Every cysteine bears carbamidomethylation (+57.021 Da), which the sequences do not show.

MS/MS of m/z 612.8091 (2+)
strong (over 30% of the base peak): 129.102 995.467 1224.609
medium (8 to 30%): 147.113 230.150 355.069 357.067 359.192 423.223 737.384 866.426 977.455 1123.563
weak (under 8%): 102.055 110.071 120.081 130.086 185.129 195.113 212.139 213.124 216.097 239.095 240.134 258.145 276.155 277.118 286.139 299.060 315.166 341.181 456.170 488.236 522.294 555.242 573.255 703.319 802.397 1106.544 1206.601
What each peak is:
147.113  y(1)
276.155  y(2)
423.223  y(3)
522.294  y(4)
737.384  y(6)
866.426  y(7)
995.467  y(8)
1123.563  y(9)
230.150  b(2)
359.192  b(3)
488.236  b(4)
703.319  b(6)
802.397  b(7)
129.102  y(1)-H2O
130.086  y(1)-NH3
258.145  y(2)-H2O
977.455  y(8)-H2O
1106.544  y(9)-NH3
212.139  b(2)-H2O
213.124  b(2)-NH3
341.181  b(3)-H2O
1224.609  parent
216.097  int. SQ
277.118  int. FE
315.166  int. SQV
102.055  E immonium
120.081  F immonium
Assignment: TKEESQVFEK [secure]
PTMs: none
Elemental formula: C53H85N13O20
Calculated monoisotopic mass: 1223.6034 Da
Mass error: +0.2 ppm
Bonds covered: 8 of 9
Precursor neutral mass: 1223.604 Da

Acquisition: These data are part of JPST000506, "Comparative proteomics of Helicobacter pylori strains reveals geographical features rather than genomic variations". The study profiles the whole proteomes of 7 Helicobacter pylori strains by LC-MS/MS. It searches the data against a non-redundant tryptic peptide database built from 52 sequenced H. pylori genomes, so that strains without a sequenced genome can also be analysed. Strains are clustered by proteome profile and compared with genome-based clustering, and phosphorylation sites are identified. Conditions of this sample: organism: Helicobacter pylori. The protein sample was treated with trypsin for digestion.